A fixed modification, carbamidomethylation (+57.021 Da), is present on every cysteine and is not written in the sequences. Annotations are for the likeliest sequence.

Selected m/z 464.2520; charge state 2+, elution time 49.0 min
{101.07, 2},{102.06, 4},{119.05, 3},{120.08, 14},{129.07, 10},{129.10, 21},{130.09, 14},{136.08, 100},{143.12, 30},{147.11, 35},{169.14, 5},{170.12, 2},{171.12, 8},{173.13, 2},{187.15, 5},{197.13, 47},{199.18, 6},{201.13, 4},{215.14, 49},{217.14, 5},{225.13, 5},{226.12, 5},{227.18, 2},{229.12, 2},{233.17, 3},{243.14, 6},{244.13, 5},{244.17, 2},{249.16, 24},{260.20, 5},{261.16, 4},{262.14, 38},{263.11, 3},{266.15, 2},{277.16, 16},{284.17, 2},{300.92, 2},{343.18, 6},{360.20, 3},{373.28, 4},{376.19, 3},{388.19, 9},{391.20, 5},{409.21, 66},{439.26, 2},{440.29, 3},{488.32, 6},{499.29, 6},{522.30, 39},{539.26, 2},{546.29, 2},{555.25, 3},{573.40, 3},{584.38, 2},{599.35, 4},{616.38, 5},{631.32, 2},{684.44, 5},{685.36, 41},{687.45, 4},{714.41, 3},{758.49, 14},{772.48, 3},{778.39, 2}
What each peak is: y1 +K at 147.11; y2 +D at 262.14; y3 +F at 409.21; y4 +L at 522.30; y5 +Y at 685.36; y5(2+) at 343.18; b2 +EI at 243.14; y1-18 at 129.10; y1-17 at 130.09; y2-18 at 244.13; y3-18 at 391.20; b2-18 at 225.13; b3-18 at 388.19; a1 at 102.06; a2 at 215.14; int(LF-28) at 233.17; int(IY-28) at 249.16; int(LF) at 261.16; int(FD) at 263.11; int(IY) at 277.16; int(LFD) at 376.19; int(YLFD) at 539.26; F immonium at 120.08; Y immonium at 136.08
First choice: EIYLFDK
Confidence: very strong, 99%
PTMs: none
Elemental formula: C45H66N8O13
Theoretical neutral mass: 926.4749 Da
Precursor mass error: +15.6 ppm
Matched intensity: 69%
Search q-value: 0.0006
From protein: Uncharacterized protein (BTBSAS_70123, A0A1D2LG58)
Position in protein: 87-93
Measured neutral mass: 926.489 Da
Stretches of unproven order: E1-I2

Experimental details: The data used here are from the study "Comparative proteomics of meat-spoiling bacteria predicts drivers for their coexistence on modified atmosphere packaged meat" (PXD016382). Conditions of this sample: material: bacterial cells; medium: meat simulation medium; time: exponential growth phase. Protein cleavage by trypsin. The measurements used Q Exactive HF-X as the mass spectrometer and HCD for fragmentation.